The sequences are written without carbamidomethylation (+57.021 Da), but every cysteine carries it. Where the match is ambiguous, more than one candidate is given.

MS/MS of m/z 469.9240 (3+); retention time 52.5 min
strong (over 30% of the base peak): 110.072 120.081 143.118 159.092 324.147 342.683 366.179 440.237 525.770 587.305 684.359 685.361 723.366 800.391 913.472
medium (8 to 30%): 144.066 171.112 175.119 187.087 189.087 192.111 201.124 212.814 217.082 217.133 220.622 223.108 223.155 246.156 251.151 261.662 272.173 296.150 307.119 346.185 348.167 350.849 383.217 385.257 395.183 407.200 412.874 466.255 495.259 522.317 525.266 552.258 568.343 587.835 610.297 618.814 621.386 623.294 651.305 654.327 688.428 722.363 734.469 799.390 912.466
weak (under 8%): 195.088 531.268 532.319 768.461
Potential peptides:
* DTQTDIIVHLPR, probability 0.90
Calculated mass: 1406.7518 Da; Precursor error: -1.1 ppm; Share of listed intensity explained: 14%; Species: Danio rerio; Precursor neutral mass: 1406.750 Da; Order not shown by the fragments: D1-T2, T4-I6
Assignments:
m/z 110.072: imm(H)
m/z 175.119: y1+
m/z 189.087: a2+
m/z 217.082: b2+
m/z 261.662: y4++
m/z 272.173: y2+
m/z 385.257: y3+
m/z 522.317: y4+
m/z 532.319: y9++
m/z 587.835: y10-NH3++
m/z 621.386: y5+
m/z 734.469: y6+

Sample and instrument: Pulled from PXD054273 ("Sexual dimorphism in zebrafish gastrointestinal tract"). Organism(s): Danio rerio. The sample was digested using trypsin. How were the spectra acquired? On Q Exactive HF, using HCD.